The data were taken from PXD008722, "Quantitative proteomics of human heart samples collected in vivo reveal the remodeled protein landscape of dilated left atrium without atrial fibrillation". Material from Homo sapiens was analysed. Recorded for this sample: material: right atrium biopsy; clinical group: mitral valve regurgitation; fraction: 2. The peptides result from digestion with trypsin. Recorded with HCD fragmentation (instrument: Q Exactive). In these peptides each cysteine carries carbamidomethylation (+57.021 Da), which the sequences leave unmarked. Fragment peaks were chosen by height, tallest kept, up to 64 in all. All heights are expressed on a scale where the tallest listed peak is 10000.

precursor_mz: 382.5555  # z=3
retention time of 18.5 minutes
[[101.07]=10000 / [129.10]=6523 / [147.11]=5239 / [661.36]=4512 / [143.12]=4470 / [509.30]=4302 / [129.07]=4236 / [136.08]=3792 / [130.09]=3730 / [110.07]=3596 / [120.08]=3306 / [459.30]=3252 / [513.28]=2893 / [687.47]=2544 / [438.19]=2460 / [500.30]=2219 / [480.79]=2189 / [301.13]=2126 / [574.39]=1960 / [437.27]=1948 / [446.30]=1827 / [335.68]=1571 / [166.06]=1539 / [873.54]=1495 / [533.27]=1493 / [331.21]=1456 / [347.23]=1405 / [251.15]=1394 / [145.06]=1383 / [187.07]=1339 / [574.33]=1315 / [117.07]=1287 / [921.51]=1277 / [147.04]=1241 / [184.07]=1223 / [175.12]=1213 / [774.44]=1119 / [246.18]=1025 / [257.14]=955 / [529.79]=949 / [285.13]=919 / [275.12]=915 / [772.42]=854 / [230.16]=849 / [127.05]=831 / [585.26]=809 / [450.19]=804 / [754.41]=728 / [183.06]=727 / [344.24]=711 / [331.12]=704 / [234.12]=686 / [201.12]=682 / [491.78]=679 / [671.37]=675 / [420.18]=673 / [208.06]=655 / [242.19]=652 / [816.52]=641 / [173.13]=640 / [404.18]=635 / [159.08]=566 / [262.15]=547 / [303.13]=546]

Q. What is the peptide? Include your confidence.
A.
1. GAGSGELKVTVK: 99%

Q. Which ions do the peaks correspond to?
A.
y(1): 147.11
y(2): 246.18
y(3): 347.23
y(4): 446.30
y(5): 574.39
y(6): 687.47
y(6)++: 344.24
y(7): 816.52
y(8): 873.54
y(8)++: 437.27
y(9)++: 480.79
y(10)++: 509.30
b(2): 129.07
y(1)-H2O: 129.10
y(1)-NH3: 130.09
y(10)-H2O++: 500.30
a(2): 101.07
internal GSGE: 331.12

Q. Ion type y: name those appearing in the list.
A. y1, y2, y3, y4, y5, y6, y7, y8, y9 and y10.

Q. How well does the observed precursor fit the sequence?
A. Theoretical m/z = 382.5557, thus error = -0.5 ppm.